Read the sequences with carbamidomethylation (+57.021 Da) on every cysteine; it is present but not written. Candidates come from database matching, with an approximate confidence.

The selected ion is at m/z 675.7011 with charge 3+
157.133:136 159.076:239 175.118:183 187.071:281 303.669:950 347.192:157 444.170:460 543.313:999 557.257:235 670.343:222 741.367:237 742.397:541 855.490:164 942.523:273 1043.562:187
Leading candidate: DAQELIALQASLTQPVAEK (0.90)
Formula: C88H149N23O31; Precursor error: +1.2 ppm; Share of listed intensity explained: 57%; Bond coverage: 8 of 18; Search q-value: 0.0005; Order not shown by the fragments: D1-A2, Q3-E4, L8-Q9, A10-Q14, P15-V16, A17-K19
Labelled peaks: 159.076 -> a2 | 187.071 -> b2 | 347.192 -> y3 | 444.170 -> b4 | 543.313 -> y5 | 557.257 -> b5 | 670.343 -> b6 | 741.367 -> b7 | 1043.562 -> y10

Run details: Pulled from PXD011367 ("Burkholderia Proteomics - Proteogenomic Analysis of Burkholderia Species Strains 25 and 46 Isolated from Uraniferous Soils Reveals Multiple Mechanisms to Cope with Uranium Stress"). Organism: Burkholderia sp. H5.7(2011). Two Burkholderia strains isolated from uranium-contaminated soil were grown in microcosms with or without uranyl nitrate to study how they cope with uranium stress. Cell proteomes from treated and untreated cultures at day 1, the time of maximum uranium depletion, were compared by label-free shotgun proteomics alongside genome sequencing. Protease for the digest: trypsin. MS/MS acquired on Q Exactive.